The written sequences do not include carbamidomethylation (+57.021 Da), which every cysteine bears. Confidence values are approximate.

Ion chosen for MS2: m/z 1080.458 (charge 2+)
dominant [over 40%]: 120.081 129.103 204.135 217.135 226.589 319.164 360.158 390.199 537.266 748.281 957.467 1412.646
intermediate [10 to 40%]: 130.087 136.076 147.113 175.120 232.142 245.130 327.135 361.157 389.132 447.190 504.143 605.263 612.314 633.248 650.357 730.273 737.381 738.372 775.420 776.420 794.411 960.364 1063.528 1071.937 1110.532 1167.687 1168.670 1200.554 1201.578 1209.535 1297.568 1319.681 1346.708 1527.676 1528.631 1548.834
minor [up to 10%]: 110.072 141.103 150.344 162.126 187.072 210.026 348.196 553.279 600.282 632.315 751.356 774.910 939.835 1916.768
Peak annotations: 147.113 is y1; 204.135 is y2; 319.164 is y3; 390.199 is y4; 537.266 is y5; 650.357 is y6; 737.381 is y7; 794.411 is y8; 957.467 is y9; 1200.554 is y11; 1412.646 is y13; 1527.676 is y14; 245.130 is b2; 360.158 is b3; 447.190 is b4; 633.248 is b6; 748.281 is b7; 960.364 is b9; 129.103 is y1-H2O; 130.087 is y1-NH3; 1297.568 is y12-H2O; 730.273 is b7-H2O; 217.135 is a2; 605.263 is a6; 1071.937 is p-NH3^2; 187.072 is GE internal; 348.196 is SLF internal; 389.132 is DSGE internal; 120.081 is imm F; 136.076 is imm Y
Candidate: PFDSGEDPDNEYGSLFADGK
Chance of being right: 99%
Other candidates: none
Elemental formula: C94H130N22O37; Monoisotopic mass: 2158.8967 Da; Order taken from the database: P1-F2, G5-E6, P8-D9, N10-E11

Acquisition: Sample: Arabidopsis thaliana. Conditions of this sample: strain: Col-0; genotype: wild type; treatment: 15N metabolic labelling. Digest: trypsin. Mass spectrometer: Orbitrap Exploris 240. Fragmentation method: HCD.